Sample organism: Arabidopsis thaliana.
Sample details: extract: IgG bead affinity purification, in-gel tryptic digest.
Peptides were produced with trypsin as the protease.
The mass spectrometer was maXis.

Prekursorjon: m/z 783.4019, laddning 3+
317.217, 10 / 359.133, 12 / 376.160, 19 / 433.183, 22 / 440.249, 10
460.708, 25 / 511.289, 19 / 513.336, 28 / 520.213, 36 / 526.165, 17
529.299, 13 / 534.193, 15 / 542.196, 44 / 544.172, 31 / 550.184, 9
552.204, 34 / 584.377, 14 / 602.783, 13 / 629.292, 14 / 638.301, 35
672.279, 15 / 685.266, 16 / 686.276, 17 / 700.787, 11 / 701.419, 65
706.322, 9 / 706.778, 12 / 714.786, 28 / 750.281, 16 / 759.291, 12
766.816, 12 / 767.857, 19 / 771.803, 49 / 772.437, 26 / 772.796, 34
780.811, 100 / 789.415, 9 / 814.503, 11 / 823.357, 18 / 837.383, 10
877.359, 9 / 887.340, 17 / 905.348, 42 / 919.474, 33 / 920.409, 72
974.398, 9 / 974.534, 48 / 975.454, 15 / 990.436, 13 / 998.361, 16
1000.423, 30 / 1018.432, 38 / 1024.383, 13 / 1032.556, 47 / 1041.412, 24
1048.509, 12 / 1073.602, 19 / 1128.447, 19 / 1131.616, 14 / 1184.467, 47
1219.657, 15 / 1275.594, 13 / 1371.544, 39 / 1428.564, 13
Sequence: DSGFDRPSLTQAVC[Carbamidomethyl]IPSILSGK (probable)
Modified residues: carbamidomethylation on C14; Chemical formula: C101H166N28O34S; Theoretical neutral mass: 2347.1842 Da; Error: -0.1 ppm; Bonds covered: 6 of 21; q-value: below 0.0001; Neutral mass: 2347.184 Da; Order not shown by the fragments: D1-L9, T10-Q11, P16-K22
Labelled peaks: y7+ 701.419; y9+ 974.534; b12++ 638.301; b14++ 767.857; y10+ 1073.602; b9+ 975.454; b12-H2O++ 629.292; b12+ 1275.594; b11++ 602.783; y8+ 814.503